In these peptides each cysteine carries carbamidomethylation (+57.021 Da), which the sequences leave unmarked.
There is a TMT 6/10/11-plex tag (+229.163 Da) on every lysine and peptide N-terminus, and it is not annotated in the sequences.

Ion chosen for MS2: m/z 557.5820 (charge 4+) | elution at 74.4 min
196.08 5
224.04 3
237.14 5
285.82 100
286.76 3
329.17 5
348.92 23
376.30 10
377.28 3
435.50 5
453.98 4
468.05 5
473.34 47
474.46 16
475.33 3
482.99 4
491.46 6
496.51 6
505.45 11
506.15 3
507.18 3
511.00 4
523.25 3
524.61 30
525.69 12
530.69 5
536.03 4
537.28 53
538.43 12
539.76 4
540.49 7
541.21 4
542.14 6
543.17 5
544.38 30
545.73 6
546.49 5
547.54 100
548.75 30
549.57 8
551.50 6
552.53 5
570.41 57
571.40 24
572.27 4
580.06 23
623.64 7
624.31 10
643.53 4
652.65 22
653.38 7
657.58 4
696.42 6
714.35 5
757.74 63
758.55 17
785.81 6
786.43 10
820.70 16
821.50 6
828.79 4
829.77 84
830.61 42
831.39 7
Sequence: RTPHVQAVQGPLGSPPK
Assignment confidence: firm
Lower-ranked matches: none
Chemical formula: C94[13C]8H169N27[15N]2O26 | Calculated mass: 2226.3003 Da | Precursor mass error: -0.6 ppm | Bond coverage: 7 of 16 | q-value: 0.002 | Taxon: Homo sapiens | Residues the ladder does not order: R1-Q9, P11-L12
Peaks accounted for:
285.82: y3++
376.30: y1
377.28: y1 isotope
473.34: y2
474.46: y2 isotope
491.46: y8++
505.45: b12+++
524.61: b13+++
570.41: y3
571.40: y3 isotope
624.31: b9++
652.65: b10++
657.58: y4
714.35: y5
757.74: b12++
786.43: b13++
820.70: b5 or b14-H2O++
829.77: b14++

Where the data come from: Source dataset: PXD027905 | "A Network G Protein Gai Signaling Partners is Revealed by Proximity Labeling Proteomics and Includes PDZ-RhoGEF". The sample material stems from Homo sapiens. The proteins underwent trypsin digestion. Spectra were acquired by CID fragmentation; the instrument was Orbitrap Fusion. Fragment tolerance: 0.5 m/z.